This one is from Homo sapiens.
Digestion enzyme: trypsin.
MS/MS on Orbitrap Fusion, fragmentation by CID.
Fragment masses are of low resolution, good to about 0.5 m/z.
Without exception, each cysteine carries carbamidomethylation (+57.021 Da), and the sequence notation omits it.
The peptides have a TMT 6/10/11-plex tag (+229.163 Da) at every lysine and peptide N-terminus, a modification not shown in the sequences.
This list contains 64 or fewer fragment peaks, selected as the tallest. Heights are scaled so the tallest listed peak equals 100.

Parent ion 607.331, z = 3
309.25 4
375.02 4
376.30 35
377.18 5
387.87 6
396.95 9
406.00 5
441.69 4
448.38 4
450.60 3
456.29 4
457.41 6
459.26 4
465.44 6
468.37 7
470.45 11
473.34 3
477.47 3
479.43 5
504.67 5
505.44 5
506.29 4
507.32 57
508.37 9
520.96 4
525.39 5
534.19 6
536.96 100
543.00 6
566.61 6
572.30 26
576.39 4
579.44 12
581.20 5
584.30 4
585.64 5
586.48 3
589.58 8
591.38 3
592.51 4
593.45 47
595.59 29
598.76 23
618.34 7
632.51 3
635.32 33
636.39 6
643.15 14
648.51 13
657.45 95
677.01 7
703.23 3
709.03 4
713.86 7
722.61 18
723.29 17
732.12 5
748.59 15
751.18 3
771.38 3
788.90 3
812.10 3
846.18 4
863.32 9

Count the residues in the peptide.
Length: 12 residues.

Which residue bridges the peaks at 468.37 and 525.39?
Here the gap is 57.02, a match for glycine (G) with its residue mass of 57.02.

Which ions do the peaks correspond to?
y1 +K: 376.30
y2 +M: 507.32
y3 +Q: 635.32
y4 +L: 748.59
y5 +D: 863.32
b2 +TH: 468.37
b3 +G: 525.39
b8 2+: 536.96
b9 2+ +L: 593.45
b10 2+ +Q: 657.45
b11 2+ +M: 723.29
b6-H2O 2+: 396.95
b7-H2O 2+: 470.45
y9 2+ or b10-H2O 2+: 648.51
y1 isotope: 377.18
y2 isotope: 508.37
y3 isotope: 636.39

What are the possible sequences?
THGPSTFDLQMK - very strong, 99%

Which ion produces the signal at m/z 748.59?
mz=748.59; ion=y4; description=the last 4 residues (LQMK), charge 1+